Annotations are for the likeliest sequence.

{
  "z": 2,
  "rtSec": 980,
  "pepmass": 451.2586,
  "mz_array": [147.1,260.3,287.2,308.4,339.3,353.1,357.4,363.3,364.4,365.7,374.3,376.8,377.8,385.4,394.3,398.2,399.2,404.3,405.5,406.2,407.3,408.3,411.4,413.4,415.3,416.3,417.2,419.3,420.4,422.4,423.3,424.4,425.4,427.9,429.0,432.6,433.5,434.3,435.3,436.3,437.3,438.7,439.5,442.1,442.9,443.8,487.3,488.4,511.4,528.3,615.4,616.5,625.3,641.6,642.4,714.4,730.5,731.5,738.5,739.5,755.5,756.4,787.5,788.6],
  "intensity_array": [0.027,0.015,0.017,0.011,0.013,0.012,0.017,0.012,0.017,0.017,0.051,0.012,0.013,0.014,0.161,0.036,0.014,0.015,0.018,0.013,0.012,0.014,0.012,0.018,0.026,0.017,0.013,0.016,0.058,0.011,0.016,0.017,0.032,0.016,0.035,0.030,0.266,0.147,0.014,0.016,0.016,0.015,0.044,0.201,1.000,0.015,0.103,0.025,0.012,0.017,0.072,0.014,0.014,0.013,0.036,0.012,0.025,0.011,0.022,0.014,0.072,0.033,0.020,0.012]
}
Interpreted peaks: 147.1 (y_1); 374.3 (y_3); 487.3 (y_4); 615.4 (y_5); 730.5 (y_6); 787.5 (y_7); 394.3 (y_7^2+); 415.3 (b_4); 642.4 (b_6); 755.5 (b_7); 398.2 (b_4-NH3); 738.5 (b_7-NH3); 442.1 (precursor-H2O^2+); 488.4 (y_4 13C); 616.5 (y_5 13C); 731.5 (y_6 13C); 739.5 (b_7-NH3 13C); 756.4 (b_7 13C); 788.6 (y_7 13C)
What it could be: {"NGDKINIK": "high, 99%"}
Elemental formula: C38H68N12O13
Error: -0.3 ppm
Bonds covered: 7 of 7
Measured neutral mass: 900.503 Da
Order taken from the database: none

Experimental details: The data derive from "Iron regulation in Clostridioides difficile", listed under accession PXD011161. Sample: Clostridioides difficile 050-P50-2011. Conditions of this sample: material: cells (cytoplasmic proteome); genotype: wild type; treatment: low iron; dose: 0.2 µM iron; time: exponential growth phase; medium: Clostridium difficile minimal medium (CDMM). The proteins were cleaved with trypsin. Precursors were fragmented using CID; instrument: LTQ Orbitrap Elite. Fragment m/z values are accurate only to about 0.5.